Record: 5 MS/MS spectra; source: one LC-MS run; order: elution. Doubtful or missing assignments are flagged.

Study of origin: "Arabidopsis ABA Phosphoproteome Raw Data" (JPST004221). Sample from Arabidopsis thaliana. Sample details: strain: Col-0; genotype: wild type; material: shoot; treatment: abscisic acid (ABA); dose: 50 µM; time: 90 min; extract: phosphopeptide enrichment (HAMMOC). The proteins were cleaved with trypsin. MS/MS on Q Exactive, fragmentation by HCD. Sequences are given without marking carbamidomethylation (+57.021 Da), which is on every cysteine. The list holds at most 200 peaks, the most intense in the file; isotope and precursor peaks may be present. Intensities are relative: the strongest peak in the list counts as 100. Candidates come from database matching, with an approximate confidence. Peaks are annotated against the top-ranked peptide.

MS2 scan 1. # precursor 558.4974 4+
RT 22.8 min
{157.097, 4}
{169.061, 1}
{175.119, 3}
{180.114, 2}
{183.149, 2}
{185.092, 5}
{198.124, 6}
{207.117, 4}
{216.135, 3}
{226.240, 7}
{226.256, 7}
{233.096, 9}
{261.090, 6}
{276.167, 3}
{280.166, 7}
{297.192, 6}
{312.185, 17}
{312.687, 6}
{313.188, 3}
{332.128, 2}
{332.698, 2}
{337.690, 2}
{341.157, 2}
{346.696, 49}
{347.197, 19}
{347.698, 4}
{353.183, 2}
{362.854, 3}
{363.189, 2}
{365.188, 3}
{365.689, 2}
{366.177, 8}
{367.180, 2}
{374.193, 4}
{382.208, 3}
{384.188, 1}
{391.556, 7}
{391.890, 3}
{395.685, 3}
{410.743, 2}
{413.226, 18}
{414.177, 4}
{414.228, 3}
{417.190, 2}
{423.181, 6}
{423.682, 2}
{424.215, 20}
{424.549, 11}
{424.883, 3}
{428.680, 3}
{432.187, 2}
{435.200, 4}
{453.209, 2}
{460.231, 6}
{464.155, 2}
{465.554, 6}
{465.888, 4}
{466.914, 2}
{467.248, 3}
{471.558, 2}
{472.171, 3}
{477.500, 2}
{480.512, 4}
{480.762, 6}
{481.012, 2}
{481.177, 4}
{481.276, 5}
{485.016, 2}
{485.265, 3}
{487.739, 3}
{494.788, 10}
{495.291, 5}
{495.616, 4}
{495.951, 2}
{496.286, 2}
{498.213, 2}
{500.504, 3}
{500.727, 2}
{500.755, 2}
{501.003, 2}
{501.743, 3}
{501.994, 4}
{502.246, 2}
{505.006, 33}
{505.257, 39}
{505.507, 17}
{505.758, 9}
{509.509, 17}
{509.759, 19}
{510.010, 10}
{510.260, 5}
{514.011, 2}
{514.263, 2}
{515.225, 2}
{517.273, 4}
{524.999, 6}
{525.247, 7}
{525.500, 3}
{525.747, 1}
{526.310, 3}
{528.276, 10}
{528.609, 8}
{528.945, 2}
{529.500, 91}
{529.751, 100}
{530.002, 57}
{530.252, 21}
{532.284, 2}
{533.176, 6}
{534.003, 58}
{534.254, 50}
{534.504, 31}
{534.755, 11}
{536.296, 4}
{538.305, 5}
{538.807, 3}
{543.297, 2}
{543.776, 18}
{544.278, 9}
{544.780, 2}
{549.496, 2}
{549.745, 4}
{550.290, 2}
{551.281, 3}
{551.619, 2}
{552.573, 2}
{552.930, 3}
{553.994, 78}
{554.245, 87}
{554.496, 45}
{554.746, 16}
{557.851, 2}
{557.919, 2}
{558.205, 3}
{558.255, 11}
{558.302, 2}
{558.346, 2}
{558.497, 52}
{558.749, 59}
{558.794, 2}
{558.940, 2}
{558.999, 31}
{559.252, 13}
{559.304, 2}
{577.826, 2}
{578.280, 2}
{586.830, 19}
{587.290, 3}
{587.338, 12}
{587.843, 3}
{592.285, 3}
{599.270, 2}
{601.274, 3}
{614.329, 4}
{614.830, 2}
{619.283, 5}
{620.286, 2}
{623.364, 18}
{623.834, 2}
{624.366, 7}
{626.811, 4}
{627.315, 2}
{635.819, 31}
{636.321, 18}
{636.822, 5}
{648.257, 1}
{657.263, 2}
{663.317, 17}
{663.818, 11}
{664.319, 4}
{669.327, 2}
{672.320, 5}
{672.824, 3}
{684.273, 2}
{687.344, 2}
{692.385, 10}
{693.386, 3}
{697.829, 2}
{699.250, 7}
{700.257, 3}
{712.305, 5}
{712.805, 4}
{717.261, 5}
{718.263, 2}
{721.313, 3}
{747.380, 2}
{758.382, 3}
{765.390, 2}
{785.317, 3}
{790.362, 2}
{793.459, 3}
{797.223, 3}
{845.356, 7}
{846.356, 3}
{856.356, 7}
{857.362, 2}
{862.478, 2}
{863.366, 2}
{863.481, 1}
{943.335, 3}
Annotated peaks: 175.119 y1+ +R; 276.167 y2+ +T; 413.226 y3+ +H; 207.117 y3++; 526.310 y4+ +I; 623.364 y5+ +P; 312.185 y5++; 790.362 y6+ +S(+79.97); 395.685 y6++; 543.776 y9++ +PAK; 362.854 y9+++; 587.290 y10++ +S; 635.819 y11++ +P; 424.215 y11+++; 466.914 y12+++ +K; 528.276 y14+++ +PS; 481.177 b8++; 657.263 b12++; 721.313 b13++ +K; 692.385 y6-H3PO4+; 346.696 y6-H3PO4++; 410.743 y7-H3PO4++; 494.788 y9-H3PO4++; 538.305 y10-H3PO4++; 586.830 y11-H3PO4++; 626.811 y11-H2O++; 169.061 b2-H2O+; 384.188 b4-H3PO4+; 464.155 b4-H2O+; 863.366 b8-H3PO4+; 943.335 b8-H2O+; 432.187 b8-H3PO4++; 472.171 b8-H2O++; 648.257 b12-H2O++; 672.320 b13-H3PO4++; 712.305 b13-H2O++; 534.003 precursor-H3PO4++++; 553.994 precursor-H2O++++; 554.245 precursor-NH3++++; 558.497 precursor++++; 157.097 int. PS-CO; 185.092 int. PS; 198.124 int. SK-H2O; 216.135 int. SK; 297.192 int. PAK; 313.188 int. PSK; 353.183 int. PSPA; 481.276 int. PSPAK; 312.687 y5++ 13C; 347.197 y6-H3PO4++ 13C; 347.698 y6-H3PO4++ 13C2; 363.189 y9+++ 13C; 414.228 y3+ 13C; 424.549 y11+++ 13C; 424.883 y11+++ 13C2; 467.248 y12+++ 13C; 495.291 y9-H3PO4++ 13C; 528.609 y14+++ 13C; 528.945 y14+++ 13C2; 534.254 precursor-H3PO4++++ 13C; 534.504 precursor-H3PO4++++ 13C2; 534.755 precursor-H3PO4++++ 13C3; 538.807 y10-H3PO4++ 13C; 544.278 y9++ 13C; 544.780 y9++ 13C2; 554.496 precursor-NH3++++ 13C; 554.746 precursor-NH3++++ 13C2; 558.749 precursor++++ 13C; 558.999 precursor++++ 13C2; 559.252 precursor++++ 13C3; 624.366 y5+ 13C; 627.315 y11-H2O++ 13C; 636.321 y11++ 13C; 636.822 y11++ 13C2; 672.824 b13-H3PO4++ 13C; 693.386 y6-H3PO4+ 13C; 712.805 b13-H2O++ 13C
What it could be:
1. EGS(+79.97)KS(+79.97)PSKPSPAKS(+79.97)PIHTR 0.60
2. EGSKS(+79.97)PS(+79.97)KPSPAKS(+79.97)PIHTR 0.25
3. EGS(+79.97)KSPS(+79.97)KPSPAKS(+79.97)PIHTR 0.05

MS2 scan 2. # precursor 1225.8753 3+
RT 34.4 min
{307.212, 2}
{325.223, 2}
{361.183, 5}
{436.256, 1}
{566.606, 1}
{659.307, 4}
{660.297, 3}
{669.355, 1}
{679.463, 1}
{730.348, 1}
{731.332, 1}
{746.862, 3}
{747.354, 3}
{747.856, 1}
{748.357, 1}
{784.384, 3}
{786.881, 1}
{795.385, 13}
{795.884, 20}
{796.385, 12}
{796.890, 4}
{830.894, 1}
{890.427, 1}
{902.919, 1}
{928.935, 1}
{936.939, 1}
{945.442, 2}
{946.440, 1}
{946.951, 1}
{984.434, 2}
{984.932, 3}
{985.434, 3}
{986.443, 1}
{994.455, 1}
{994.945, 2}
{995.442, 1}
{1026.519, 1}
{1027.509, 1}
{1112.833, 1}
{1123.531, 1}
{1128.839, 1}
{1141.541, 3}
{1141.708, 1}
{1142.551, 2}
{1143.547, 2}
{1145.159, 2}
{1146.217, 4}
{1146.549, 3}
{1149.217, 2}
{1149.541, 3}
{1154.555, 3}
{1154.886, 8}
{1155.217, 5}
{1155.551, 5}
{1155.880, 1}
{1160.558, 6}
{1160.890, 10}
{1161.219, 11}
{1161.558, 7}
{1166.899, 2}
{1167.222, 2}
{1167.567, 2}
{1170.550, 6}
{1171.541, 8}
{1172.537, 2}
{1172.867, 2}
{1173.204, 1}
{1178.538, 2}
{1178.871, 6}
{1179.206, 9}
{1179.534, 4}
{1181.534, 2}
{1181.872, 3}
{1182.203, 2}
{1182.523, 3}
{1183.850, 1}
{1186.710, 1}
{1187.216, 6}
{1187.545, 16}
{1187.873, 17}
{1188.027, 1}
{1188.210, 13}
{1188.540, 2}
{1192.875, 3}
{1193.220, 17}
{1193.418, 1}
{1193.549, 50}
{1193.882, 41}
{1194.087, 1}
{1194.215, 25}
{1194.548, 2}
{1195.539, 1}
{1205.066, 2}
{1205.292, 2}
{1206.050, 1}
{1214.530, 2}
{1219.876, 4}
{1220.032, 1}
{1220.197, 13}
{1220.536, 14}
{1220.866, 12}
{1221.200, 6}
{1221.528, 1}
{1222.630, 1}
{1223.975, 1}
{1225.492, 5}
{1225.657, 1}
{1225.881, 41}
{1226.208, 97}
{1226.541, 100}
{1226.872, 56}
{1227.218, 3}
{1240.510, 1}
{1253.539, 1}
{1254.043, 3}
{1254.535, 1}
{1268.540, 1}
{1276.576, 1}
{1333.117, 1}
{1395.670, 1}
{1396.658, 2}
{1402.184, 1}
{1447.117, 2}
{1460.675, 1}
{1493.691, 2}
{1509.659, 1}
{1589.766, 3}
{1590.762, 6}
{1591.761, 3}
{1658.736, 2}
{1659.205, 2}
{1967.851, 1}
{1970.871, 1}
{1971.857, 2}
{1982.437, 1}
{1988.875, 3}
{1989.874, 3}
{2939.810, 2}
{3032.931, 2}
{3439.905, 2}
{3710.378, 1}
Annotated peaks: 361.183 y3+ +GER; 659.307 y6+ +PSN; 730.348 y7+ +A; 945.442 y9+ +SQ; 1170.550 y11+ +PQ; 1395.670 y13+ +PQ; 746.862 y14++ +P; 1589.766 y15+ +P; 795.385 y15++; 1967.851 y18+ +PNS(+79.97); 984.434 y18++; 1182.523 y21++ +T(+79.97)SK; 325.223 b3+ +KPV; 669.355 b6+ +QSE; 784.384 b7+ +N(+0.98); 1027.509 b10+ +GSV; 1141.541 b11+ +N; 1253.539 b23++; 786.881 y15-NH3++; 307.212 b3-H2O+; 436.256 b4-NH3+; 1123.531 b11-H2O+; 1181.534 b12-NH3+; 1988.875 b19-H3PO4+; 994.945 b19-H3PO4++; 1193.220 precursor-H3PO4+++; 1219.876 precursor-H2O+++; 1220.197 precursor-NH3+++; 1225.881 precursor+++; 795.884 y15++ 13C; 796.385 y15++ 13C2; 796.890 y15++ 13C3; 946.440 y9+ 13C; 984.932 y18++ 13C; 985.434 y18++ 13C2; 995.442 b19-H3PO4++ 13C; 1142.551 b11+ 13C; 1143.547 b11+ 13C2; 1193.549 precursor-H3PO4+++ 13C; 1193.882 precursor-H3PO4+++ 13C2; 1194.215 precursor-H3PO4+++ 13C3; 1220.536 precursor-NH3+++ 13C; 1220.866 precursor-NH3+++ 13C2; 1221.200 precursor-NH3+++ 13C3; 1226.208 precursor+++ 13C; 1226.541 precursor+++ 13C2; 1226.872 precursor+++ 13C3; 1254.043 b23++ 13C; 1254.535 b23++ 13C2; 1989.874 b19-H3PO4+ 13C
What it could be:
1. KPVQSEN(+0.98)GSVNGNT(+79.97)SKPNS(+79.97)PPPQPQSQAPSNGER 0.55
2. KPVQSENGSVN(+0.98)GNT(+79.97)SKPNS(+79.97)PPPQPQSQAPSNGER 0.35
Source protein: CBS domain-containing protein CBSCBSPB3 (CBSCBSPB3, Q9LF97) | Taxon: Arabidopsis thaliana

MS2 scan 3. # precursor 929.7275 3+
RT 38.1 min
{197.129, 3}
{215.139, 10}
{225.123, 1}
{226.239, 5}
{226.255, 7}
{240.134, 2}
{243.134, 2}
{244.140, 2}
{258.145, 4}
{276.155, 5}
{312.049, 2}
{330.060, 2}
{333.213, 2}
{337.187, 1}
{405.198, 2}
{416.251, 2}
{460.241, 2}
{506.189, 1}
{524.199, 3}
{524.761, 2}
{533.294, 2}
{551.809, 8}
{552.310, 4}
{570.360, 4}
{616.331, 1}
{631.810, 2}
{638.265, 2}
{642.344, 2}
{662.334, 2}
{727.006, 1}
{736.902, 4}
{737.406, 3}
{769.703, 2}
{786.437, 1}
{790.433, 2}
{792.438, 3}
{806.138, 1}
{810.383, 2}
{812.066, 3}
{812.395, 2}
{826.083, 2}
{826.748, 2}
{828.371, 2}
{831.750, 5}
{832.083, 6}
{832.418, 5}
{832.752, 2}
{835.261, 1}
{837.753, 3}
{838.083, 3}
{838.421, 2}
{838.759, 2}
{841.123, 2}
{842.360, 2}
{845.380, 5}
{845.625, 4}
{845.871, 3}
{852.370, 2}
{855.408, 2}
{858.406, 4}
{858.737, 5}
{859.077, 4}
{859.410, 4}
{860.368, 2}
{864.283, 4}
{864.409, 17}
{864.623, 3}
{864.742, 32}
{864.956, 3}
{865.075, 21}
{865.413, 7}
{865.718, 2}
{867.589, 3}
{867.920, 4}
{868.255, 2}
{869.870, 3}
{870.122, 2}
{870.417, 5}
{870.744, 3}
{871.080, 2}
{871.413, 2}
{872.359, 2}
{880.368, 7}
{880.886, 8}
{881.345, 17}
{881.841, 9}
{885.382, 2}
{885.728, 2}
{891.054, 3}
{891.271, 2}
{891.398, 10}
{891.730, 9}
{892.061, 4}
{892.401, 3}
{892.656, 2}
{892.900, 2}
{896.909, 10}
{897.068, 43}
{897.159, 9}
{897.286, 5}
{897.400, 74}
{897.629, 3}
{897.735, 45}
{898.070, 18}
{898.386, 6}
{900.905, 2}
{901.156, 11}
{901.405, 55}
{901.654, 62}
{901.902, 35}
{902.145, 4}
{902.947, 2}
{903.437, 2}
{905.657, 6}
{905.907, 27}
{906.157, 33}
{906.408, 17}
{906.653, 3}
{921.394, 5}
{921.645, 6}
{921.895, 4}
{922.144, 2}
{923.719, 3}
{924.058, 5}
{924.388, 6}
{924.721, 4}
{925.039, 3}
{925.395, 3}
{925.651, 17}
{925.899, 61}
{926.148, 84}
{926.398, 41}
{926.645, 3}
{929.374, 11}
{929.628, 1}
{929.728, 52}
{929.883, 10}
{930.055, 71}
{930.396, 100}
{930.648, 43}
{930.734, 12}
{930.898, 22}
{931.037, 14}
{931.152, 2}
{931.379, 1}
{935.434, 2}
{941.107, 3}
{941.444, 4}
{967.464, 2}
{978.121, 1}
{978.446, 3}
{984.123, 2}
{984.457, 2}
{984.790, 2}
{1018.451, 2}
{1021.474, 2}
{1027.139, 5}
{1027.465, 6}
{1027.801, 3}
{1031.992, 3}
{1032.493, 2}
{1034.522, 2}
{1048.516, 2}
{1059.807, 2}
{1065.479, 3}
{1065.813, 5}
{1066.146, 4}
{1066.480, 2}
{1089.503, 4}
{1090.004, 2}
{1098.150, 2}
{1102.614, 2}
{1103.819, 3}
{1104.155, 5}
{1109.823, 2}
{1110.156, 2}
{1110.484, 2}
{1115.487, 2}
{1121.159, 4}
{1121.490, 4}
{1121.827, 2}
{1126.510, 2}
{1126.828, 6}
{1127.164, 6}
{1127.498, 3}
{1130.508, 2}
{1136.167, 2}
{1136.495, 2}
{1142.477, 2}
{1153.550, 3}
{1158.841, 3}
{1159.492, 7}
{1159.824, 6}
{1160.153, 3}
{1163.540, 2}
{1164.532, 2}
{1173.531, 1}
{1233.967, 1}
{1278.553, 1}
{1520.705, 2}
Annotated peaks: 333.213 y3+ +SVK; 792.438 y8+; 1102.614 y11+ +PGR; 551.809 y11++; 616.331 y12++ +E; 736.902 y14++ +IQ; 244.140 b2+ +SR; 638.265 b5+ +S(+79.97)NL; 897.068 precursor-H3PO4+++; 923.719 precursor-H2O+++; 929.728 precursor+++; 552.310 y11++ 13C; 737.406 y14++ 13C; 897.400 precursor-H3PO4+++ 13C; 897.735 precursor-H3PO4+++ 13C2; 898.070 precursor-H3PO4+++ 13C3; 924.058 precursor-H2O+++ 13C; 924.388 precursor-H2O+++ 13C2; 924.721 precursor-H2O+++ 13C3; 930.055 precursor+++ 13C; 930.396 precursor+++ 13C2; 930.734 precursor+++ 13C3
What it could be:
1. SRS(+79.97)NLS(+79.97)NNS(+79.97)DIQEPGRPPAGHSVK 0.20
2. S(+79.97)RSNLS(+79.97)NNS(+79.97)DIQEPGRPPAGHSVK 0.15
3. something else 0.65

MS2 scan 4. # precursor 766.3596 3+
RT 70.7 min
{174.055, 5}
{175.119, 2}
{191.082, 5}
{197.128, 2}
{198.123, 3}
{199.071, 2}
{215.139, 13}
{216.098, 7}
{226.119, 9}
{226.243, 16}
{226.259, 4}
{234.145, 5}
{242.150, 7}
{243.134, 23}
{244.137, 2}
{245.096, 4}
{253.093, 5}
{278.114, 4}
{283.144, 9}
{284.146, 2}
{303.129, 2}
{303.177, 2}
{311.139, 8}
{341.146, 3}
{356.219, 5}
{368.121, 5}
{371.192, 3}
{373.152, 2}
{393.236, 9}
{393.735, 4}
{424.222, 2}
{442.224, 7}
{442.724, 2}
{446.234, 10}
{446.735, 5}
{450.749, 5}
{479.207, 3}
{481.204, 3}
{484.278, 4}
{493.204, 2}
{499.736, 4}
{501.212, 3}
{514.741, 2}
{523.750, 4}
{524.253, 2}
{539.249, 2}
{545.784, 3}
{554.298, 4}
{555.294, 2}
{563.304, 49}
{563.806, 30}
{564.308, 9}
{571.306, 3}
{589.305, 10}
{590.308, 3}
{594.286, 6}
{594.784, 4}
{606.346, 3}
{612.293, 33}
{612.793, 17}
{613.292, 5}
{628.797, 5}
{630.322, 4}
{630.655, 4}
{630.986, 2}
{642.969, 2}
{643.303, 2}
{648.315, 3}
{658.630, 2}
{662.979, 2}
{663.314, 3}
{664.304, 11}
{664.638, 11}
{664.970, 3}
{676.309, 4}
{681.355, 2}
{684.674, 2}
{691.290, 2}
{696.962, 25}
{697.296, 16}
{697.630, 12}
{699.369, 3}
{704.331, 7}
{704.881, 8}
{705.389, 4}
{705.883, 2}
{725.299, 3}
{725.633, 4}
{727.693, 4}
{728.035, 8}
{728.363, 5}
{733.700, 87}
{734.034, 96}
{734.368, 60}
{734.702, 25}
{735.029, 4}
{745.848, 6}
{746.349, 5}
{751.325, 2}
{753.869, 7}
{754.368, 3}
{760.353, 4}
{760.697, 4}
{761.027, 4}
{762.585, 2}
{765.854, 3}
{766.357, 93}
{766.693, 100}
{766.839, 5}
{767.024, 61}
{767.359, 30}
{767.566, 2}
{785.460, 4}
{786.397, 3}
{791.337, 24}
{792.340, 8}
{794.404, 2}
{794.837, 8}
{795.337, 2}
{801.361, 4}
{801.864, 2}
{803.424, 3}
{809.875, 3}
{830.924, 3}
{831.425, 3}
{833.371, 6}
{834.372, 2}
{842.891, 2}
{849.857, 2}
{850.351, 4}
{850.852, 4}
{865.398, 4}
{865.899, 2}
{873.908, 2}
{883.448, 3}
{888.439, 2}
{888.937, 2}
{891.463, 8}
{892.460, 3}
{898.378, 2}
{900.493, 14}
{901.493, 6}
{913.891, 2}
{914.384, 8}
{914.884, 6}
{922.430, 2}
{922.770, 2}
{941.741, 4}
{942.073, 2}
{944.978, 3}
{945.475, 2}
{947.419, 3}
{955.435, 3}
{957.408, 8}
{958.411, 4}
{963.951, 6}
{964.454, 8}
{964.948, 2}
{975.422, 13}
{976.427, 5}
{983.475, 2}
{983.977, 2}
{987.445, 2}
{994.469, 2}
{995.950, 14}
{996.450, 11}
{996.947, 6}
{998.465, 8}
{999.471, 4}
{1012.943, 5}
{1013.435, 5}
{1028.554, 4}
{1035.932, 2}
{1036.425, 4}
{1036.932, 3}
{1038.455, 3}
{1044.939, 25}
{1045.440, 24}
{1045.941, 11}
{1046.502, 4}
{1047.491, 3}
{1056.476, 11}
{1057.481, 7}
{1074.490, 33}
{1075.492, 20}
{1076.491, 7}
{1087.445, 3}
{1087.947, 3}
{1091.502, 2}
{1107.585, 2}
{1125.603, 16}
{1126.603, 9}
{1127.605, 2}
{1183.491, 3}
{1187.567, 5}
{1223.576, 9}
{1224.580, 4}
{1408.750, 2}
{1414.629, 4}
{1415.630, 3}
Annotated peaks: 234.145 y2+ +SK; 883.448 y8+; 442.224 y8++; 998.465 y9+ +N(+0.98); 499.736 y9++; 1223.576 y11+ +PQ; 612.293 y11++; 753.869 y14++ +PSV; 662.979 y18+++; 311.139 b2+ +FY; 424.222 b3+ +L; 539.249 b4+ +D; 676.309 b5+ +H; 791.337 b6+ +D; 975.422 b8+ +PS; 1074.490 b9+ +V; 1414.629 b12+ +PQN(+0.98); 842.891 b15++ +GGR; 785.460 y8-H3PO4+; 393.236 y8-H3PO4++; 900.493 y9-H3PO4+; 450.749 y9-H3PO4++; 1028.554 y10-H3PO4+; 1125.603 y11-H3PO4+; 563.304 y11-H3PO4++; 1408.750 y14-H3PO4+; 704.881 y14-H3PO4++; 830.924 y16-H3PO4++; 888.439 y17-H3PO4++; 944.978 y18-H3PO4++; 957.408 b8-H2O+; 479.207 b8-H2O++; 1056.476 b9-H2O+; 983.475 b18-H3PO4++; 283.144 a2+; 648.315 a5+; 1046.502 a9+; 733.700 precursor-H3PO4+++; 760.353 precursor-H2O+++; 766.357 precursor+++; 197.128 int. VP; 198.123 int. PQ-CO; 226.119 int. PQ; 253.093 int. DH; 341.146 int. PQN(+0.98); 368.121 int. DHD; 481.204 int. LDHD; 284.146 a2+ 13C; 393.735 y8-H3PO4++ 13C; 442.724 y8++ 13C; 563.806 y11-H3PO4++ 13C; 564.308 y11-H3PO4++ 13C2; 612.793 y11++ 13C; 613.292 y11++ 13C2; 663.314 y18+++ 13C; 705.389 y14-H3PO4++ 13C; 734.034 precursor-H3PO4+++ 13C; 734.368 precursor-H3PO4+++ 13C2; 734.702 precursor-H3PO4+++ 13C3; 754.368 y14++ 13C; 766.693 precursor+++ 13C; 767.024 precursor+++ 13C2; 767.359 precursor+++ 13C3; 792.340 b6+ 13C; 831.425 y16-H3PO4++ 13C; 888.937 y17-H3PO4++ 13C; 901.493 y9-H3PO4+ 13C; 945.475 y18-H3PO4++ 13C; 958.411 b8-H2O+ 13C; 976.427 b8+ 13C; 983.977 b18-H3PO4++ 13C; 999.471 y9+ 13C; 1057.481 b9-H2O+ 13C; 1075.492 b9+ 13C; 1076.491 b9+ 13C2; 1126.603 y11-H3PO4+ 13C; 1127.605 y11-H3PO4+ 13C2; 1224.580 y11+ 13C; 1415.630 b12+ 13C
What it could be:
1. FYLDHDPSVPQN(+0.98)GGRLS(+79.97)VSK 0.65
2. something else 0.35

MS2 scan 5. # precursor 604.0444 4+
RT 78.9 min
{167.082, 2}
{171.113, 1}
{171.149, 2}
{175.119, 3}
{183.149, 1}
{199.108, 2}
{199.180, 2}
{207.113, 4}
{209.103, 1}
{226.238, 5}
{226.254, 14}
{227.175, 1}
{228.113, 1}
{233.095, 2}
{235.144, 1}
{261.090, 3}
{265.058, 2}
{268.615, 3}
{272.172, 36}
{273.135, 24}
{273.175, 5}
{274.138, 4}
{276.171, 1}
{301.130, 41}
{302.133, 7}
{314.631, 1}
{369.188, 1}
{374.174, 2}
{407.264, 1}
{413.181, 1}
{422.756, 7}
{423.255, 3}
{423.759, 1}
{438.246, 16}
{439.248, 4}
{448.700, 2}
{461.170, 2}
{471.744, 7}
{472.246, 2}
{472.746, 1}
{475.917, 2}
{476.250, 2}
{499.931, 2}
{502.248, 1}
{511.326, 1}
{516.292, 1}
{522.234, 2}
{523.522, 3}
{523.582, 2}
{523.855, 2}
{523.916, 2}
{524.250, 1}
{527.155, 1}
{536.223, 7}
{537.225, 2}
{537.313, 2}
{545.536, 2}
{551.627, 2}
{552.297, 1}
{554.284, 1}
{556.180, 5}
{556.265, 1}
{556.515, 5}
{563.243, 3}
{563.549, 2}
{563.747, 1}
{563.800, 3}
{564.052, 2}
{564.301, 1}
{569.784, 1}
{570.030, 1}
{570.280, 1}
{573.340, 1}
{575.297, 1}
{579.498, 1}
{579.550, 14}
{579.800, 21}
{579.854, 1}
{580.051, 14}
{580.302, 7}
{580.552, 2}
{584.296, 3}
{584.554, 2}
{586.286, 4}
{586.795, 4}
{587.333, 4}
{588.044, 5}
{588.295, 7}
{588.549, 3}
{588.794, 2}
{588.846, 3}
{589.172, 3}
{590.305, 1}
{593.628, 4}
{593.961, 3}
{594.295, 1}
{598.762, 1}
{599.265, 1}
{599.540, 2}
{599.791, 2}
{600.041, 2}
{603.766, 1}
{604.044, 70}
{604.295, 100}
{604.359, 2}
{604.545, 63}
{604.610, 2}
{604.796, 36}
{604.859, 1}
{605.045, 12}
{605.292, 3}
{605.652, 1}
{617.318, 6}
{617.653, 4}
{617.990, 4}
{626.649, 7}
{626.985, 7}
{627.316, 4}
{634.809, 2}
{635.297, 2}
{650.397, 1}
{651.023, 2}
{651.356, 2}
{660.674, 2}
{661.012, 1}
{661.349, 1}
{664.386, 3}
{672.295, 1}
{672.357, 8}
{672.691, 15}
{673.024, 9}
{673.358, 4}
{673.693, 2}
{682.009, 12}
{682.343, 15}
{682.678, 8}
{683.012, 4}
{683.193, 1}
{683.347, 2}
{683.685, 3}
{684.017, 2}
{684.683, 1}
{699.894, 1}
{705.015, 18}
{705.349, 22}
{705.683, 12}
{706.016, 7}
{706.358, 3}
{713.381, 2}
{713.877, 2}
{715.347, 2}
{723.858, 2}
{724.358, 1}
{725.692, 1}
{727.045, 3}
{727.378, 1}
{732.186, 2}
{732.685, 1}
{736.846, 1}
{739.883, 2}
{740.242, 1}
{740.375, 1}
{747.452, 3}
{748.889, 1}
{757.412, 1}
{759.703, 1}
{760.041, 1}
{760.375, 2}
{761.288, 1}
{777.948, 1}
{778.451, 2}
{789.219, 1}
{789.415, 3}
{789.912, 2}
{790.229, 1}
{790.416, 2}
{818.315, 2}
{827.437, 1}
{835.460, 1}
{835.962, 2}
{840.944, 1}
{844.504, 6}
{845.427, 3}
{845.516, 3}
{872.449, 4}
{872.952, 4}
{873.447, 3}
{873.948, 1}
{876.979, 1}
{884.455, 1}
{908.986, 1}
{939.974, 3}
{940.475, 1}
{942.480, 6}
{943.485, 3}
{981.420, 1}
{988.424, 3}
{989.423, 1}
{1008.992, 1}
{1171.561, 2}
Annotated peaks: 175.119 y1+ +R; 272.172 y2+ +P; 536.223 y4+ +PS(+79.97); 268.615 y4++; 635.297 y5+ +V; 845.427 y7+ +PL; 942.480 y8+ +P; 471.744 y8++; 713.381 y12++; 475.917 y12+++; 748.889 y13++ +A; 551.627 y15+++ +GV; 884.455 y16++ +N(+0.98); 705.015 y19+++ +PTM(+15.99); 301.130 b2+ +HY; 761.288 b6+; 818.315 b7+ +G; 988.424 b9+ +VA; 563.243 b10++ +H; 598.762 b11++ +A; 672.295 b12++ +F; 523.582 b14+++ +KP; 593.628 b16+++ +PL; 626.649 b17+++ +V; 438.246 y4-H3PO4+; 537.313 y5-H3PO4+; 650.397 y6-H3PO4+; 747.452 y7-H3PO4+; 844.504 y8-H3PO4+; 422.756 y8-H3PO4++; 664.386 y12-H3PO4++; 739.883 y13-H2O++; 740.375 y13-NH3++; 789.415 y14-H2O++; 777.948 y15-H3PO4++; 835.460 y16-H3PO4++; 908.986 y17-H3PO4++; 314.631 b5-H2O++; 273.135 a2+; 579.550 precursor-H3PO4++++; 588.044 precursor-CH4SO++++; 599.540 precursor-H2O++++; 599.791 precursor-NH3++++; 604.044 precursor++++; 171.113 int. VA; 199.108 int. PT; 209.103 int. AH; 265.058 int. PS(+79.97); 276.171 int. FK; 407.264 int. PPLV; 461.170 int. PTM(+15.99)N(+0.98); 273.175 y2+ 13C; 274.138 a2+ 13C; 302.133 b2+ 13C; 423.255 y8-H3PO4++ 13C; 423.759 y8-H3PO4++ 13C2; 439.248 y4-H3PO4+ 13C; 472.246 y8++ 13C; 472.746 y8++ 13C2; 476.250 y12+++ 13C; 523.916 b14+++ 13C; 524.250 b14+++ 13C2; 537.225 y4+ 13C; 563.747 b10++ 13C; 579.800 precursor-H3PO4++++ 13C; 580.051 precursor-H3PO4++++ 13C2; 580.302 precursor-H3PO4++++ 13C3; 588.295 precursor-CH4SO++++ 13C; 588.549 precursor-CH4SO++++ 13C2; 588.794 precursor-CH4SO++++ 13C3; 593.961 b16+++ 13C; 594.295 b16+++ 13C2; 599.265 b11++ 13C; 600.041 precursor-NH3++++ 13C; 604.295 precursor++++ 13C; 604.545 precursor++++ 13C2; 604.796 precursor++++ 13C3; 626.985 b17+++ 13C; 627.316 b17+++ 13C2; 705.349 y19+++ 13C; 705.683 y19+++ 13C2; 706.016 y19+++ 13C3; 713.877 y12++ 13C; 778.451 y15-H3PO4++ 13C; 789.912 y14-H2O++ 13C; 790.416 y14-H2O++ 13C2; 835.962 y16-H3PO4++ 13C; 943.485 y8+ 13C; 989.423 b9+ 13C
What it could be:
1. HYPTM(+15.99)N(+0.98)GVAHAFKPPLVPS(+79.97)PR 0.90
Elemental formula: C107H162N29O31PS | Residues the ladder does not order: H1-Y2, P3-M5, P15-L16, P18-S19